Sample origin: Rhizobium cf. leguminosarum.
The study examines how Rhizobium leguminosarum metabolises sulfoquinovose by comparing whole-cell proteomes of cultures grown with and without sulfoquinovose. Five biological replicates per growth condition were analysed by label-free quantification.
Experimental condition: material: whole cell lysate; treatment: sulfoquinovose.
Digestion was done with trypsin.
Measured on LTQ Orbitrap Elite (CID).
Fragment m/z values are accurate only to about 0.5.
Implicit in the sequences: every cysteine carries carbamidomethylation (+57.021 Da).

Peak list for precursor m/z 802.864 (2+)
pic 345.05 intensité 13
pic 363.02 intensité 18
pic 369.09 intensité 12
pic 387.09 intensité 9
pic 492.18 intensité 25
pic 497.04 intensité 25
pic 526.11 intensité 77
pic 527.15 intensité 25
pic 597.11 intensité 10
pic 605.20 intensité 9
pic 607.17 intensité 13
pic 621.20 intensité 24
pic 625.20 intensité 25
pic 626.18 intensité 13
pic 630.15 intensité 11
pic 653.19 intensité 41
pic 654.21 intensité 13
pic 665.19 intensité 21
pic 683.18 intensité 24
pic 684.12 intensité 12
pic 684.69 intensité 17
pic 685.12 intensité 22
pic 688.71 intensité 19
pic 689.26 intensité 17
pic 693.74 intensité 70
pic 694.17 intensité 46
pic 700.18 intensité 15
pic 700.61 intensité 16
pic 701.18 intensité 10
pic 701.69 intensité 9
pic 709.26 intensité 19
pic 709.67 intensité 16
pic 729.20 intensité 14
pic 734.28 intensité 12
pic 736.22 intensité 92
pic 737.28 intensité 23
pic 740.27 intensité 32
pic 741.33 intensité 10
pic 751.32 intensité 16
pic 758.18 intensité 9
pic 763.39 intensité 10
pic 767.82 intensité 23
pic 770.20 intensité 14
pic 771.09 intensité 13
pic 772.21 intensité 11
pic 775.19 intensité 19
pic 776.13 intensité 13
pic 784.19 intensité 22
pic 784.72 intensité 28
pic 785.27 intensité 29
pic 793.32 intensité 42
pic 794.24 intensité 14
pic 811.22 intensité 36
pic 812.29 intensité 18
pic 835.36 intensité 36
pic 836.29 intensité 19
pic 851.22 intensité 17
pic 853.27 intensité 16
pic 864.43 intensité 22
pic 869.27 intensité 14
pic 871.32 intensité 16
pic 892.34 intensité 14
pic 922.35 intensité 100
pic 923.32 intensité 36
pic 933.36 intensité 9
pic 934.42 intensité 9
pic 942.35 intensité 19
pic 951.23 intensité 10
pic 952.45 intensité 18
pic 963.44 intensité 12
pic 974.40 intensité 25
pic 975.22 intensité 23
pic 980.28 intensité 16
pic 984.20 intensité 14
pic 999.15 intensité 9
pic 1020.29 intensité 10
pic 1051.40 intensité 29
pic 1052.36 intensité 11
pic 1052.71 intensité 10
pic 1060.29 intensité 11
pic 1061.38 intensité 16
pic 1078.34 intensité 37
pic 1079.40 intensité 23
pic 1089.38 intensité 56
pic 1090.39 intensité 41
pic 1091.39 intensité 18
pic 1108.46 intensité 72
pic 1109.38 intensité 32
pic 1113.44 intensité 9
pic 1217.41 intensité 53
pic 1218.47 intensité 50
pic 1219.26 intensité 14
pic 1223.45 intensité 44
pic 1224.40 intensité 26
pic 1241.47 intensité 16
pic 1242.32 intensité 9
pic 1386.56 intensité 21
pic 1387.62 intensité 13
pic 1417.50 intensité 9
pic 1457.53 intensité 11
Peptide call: FAYDGESVDEFVAR
Probability correct: 99%
Alternatives: none found
Mods: none | Chemical formula: C72H101N17O25 | Theoretical neutral mass: 1603.7155 Da | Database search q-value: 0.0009 | Observed mass: 1603.713 Da
Identified fragments: y(8) (922.35), y(6) (736.22), y(9) 2+ or a(5) (526.11), y(10) (1108.46), y(12) 2+ (693.74), y(11) (1223.45), y(7) (835.36), y(8) isotope (923.32), y(10) isotope (1109.38), y(9) (1051.40), y(11) isotope (1224.40), b(4) (497.04), y(4) (492.18), b(6) (683.18), y(5) (621.20), y(6) isotope (737.28), y(12) (1386.56), b(6)-H2O (665.19), y(7) isotope (836.29), b(8)-H2O (851.22), y(13) 2+ (729.20), b(7) (770.20), b(8) (869.27), b(9) (984.20), y(3) (345.05), y(12) isotope (1387.62), b(6) isotope (684.12), y(9) isotope (1052.36), y(13) (1457.53), b(10) (1113.44)